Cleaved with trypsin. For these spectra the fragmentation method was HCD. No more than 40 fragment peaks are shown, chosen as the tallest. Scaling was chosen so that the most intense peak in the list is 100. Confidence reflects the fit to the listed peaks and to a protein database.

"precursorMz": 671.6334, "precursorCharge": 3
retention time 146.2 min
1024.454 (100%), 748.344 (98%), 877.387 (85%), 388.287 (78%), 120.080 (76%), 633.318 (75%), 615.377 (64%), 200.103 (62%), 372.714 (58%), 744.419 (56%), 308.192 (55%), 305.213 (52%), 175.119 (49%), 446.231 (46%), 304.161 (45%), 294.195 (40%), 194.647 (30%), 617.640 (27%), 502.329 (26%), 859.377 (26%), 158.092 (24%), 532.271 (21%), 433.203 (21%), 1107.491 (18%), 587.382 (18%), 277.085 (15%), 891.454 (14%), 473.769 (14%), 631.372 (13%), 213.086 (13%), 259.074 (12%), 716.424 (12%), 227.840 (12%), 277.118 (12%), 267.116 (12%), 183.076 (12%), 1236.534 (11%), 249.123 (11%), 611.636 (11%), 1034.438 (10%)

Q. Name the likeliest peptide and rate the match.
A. (+42.01)-AS(+79.97)K(+304.21)EM(+15.99)FEDTVEER (confidence 99%)

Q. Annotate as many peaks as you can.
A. 120.08 -> immonium F, 158.09 -> y1-NH3, 175.12 -> y1, 183.08 -> b2-H3PO4, 249.12 -> int(FE-CO), 259.07 -> int(EM(+15.99)-H2O), 277.09 -> int(EM(+15.99)), 277.12 -> int(FE), 304.16 -> y2, 305.21 -> whole tag, 308.19 -> b3-H3PO4²⁺, 372.71 -> b4-H3PO4²⁺, 433.20 -> y3, 446.23 -> b5-H3PO4²⁺, 532.27 -> y4, 615.38 -> b3-H3PO4, 633.32 -> y5, 744.42 -> b4-H3PO4, 748.34 -> y6, 859.38 -> y7-H2O, 877.39 -> y7, 891.45 -> b5-H3PO4, 1024.45 -> y8, 1107.49 -> y9-CH4SO, 1236.53 -> y10-CH4SO